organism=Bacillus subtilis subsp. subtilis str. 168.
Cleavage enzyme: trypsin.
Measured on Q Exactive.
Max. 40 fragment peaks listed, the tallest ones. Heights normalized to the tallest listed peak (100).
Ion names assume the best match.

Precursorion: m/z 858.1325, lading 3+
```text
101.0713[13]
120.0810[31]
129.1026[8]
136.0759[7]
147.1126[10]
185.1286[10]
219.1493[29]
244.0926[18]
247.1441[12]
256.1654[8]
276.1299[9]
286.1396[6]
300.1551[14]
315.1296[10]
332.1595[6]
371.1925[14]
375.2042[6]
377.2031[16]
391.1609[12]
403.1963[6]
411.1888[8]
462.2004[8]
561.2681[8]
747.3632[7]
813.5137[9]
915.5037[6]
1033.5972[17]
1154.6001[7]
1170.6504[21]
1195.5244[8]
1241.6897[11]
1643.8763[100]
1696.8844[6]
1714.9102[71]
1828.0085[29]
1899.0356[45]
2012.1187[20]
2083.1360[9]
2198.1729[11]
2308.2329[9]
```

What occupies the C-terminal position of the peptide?
The residue is lysine (K).

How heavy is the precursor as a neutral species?
M = (m/z − 1.00728) × 3 = 2571.376 Da.

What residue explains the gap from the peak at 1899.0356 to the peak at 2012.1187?
With a residue mass of 113.0841, leucine or isoleucine (L/I) matches the gap of 113.0831.

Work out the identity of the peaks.
147.1126  y1 +K
377.2031  y3 +TE
813.5137  y7
1033.5972  y9 +GY
1170.6504  y10 +H
1241.6897  y11 +A
1643.8763  y15
1714.9102  y16 +A
1828.0085  y17 +I
1899.0356  y18 +A
2012.1187  y19 +L
2198.1729  y21 +DA
247.1441  b2 +VF
375.2042  b3 +Q
561.2681  b5 +DA
129.1026  y1-H2O
1696.8844  y16-H2O
2308.2329  y22-H2O
219.1493  a2
185.1286  internal AL
244.0926  internal QD
256.1654  internal ALA
300.1551  internal DAL
315.1296  internal QDA
332.1595  internal APY
371.1925  internal DALA
391.1609  internal FQD
403.1963  internal APYA
462.2004  internal FQDA
101.0713  Imm-Q
120.0810  Imm-F
136.0759  Imm-Y

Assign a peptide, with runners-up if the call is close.
VFQDALAIAPYAAAHGYPILLTEK (99%)

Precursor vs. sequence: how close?
With a calculated m/z of 858.1318, the error comes to +0.8 ppm.